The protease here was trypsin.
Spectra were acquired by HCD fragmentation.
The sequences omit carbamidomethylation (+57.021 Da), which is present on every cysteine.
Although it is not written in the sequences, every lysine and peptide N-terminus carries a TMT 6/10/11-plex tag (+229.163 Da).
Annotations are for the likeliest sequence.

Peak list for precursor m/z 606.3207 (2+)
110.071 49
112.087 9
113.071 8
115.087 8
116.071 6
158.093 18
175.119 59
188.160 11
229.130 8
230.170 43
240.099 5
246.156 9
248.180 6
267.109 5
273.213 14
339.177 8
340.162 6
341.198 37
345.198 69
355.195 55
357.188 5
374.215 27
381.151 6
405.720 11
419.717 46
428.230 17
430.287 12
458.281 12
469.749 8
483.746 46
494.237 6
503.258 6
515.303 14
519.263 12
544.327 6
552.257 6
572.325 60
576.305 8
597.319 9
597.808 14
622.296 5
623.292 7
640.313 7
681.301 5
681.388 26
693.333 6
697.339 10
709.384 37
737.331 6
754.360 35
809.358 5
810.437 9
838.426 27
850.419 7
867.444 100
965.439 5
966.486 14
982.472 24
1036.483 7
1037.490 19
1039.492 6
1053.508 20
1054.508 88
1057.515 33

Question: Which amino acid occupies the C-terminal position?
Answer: Arginine, R.

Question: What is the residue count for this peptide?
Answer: 9 residues long.

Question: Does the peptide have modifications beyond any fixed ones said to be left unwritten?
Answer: No, nothing to report.

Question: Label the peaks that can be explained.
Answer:
ion	m/z
y8	867.444
b1	345.198
b4	572.325
y1	175.119
b5++	355.195
immonium H	110.071
b6++	419.717
b7++	483.746
cleaved tag	230.170
b5	709.384
y7	754.360
b6	838.426
y3	374.215
a5	681.388
y1-NH3	158.093
b3	515.303
b7	966.486
p-NH3++	597.808
b8++	519.263
b2	458.281
a2	430.287
y6	697.339
immonium R-NH3	112.087
p-H2O++	597.319
a6	810.437
y2	246.156
y2-NH3	229.130
y5	640.313
y8-NH3	850.419
y5-NH3	623.292
y4	503.258
y7-NH3	737.331
internal GGHE	381.151
a4	544.327
internal HE	267.109
y3-NH3	357.188

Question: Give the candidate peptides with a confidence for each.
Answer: DLGGHEQAR
Conf.: confident
Lower-ranked matches: nothing close